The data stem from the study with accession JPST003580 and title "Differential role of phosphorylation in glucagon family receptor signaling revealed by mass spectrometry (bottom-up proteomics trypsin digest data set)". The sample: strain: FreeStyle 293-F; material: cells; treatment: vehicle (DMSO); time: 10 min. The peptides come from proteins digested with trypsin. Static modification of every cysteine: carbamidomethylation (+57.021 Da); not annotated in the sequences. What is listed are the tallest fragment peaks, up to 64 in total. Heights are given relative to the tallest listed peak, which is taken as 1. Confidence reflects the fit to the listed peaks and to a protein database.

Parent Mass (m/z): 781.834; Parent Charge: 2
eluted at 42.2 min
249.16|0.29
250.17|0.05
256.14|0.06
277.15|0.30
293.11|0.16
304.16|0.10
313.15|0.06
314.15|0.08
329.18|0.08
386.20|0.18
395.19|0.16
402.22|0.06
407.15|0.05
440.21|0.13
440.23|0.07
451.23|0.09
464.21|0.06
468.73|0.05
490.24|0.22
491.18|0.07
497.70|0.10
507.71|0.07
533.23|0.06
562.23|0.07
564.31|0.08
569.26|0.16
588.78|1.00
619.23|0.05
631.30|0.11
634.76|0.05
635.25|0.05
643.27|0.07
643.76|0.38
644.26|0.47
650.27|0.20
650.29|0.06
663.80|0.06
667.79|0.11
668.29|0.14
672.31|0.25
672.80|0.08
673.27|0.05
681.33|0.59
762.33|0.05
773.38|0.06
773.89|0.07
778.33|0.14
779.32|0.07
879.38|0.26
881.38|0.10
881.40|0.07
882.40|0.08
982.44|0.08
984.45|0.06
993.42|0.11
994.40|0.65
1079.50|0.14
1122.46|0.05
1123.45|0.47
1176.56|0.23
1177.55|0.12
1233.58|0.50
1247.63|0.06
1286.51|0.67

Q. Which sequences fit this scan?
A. {"YLYEN(deam)TQCWER": "high, 99%"}

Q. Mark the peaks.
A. a2 = 249.16; b2 = 277.15; y2 = 304.16; b3 = 440.21; y3 = 490.24; y7^2 = 497.70; b4 = 569.26; y9-H2O^2 = 634.76; y9-NH3^2 = 635.25; y9^2 = 643.76; y9^2 M+1 = 644.26; y4 = 650.27; y5 = 778.33; y6 = 879.38; y7 = 994.40; y8 = 1123.45; y9 = 1286.51

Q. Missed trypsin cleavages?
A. No.